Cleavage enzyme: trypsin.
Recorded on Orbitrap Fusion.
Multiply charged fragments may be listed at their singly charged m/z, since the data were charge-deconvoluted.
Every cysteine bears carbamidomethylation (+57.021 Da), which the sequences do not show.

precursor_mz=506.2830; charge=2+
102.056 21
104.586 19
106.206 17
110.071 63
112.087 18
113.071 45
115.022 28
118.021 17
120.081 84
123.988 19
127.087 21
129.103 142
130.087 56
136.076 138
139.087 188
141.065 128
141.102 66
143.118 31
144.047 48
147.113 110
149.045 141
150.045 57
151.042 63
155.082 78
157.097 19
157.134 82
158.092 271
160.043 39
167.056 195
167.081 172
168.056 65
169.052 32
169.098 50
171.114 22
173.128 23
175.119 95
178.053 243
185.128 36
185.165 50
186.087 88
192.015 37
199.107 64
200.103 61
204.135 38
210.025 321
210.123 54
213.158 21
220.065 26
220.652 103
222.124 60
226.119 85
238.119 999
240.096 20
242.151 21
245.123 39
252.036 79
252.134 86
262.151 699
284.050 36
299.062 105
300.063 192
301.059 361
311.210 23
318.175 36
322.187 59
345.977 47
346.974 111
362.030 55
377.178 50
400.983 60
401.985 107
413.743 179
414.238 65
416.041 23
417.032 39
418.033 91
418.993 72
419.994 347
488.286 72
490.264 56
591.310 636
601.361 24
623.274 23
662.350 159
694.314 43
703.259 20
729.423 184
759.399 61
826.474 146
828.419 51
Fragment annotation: 147.113 (y1), 204.135 (y2), 318.175 (y3), 488.286 (y5), 601.361 (y6), 729.423 (y8), 826.474 (y9), 413.743 (y9 2+), 186.087 (b2), 129.103 (y1-H2O), 130.087 (y1-NH3), 414.238 (y4-NH3), 158.092 (a2)
Hits:
* NAPGALGLNGK - high, 90%
PTMs: none; Explained intensity: 15%; Cleavages seen: 7 of 10; Residues the ladder does not order: N1-A2, G4-A5, G7-L8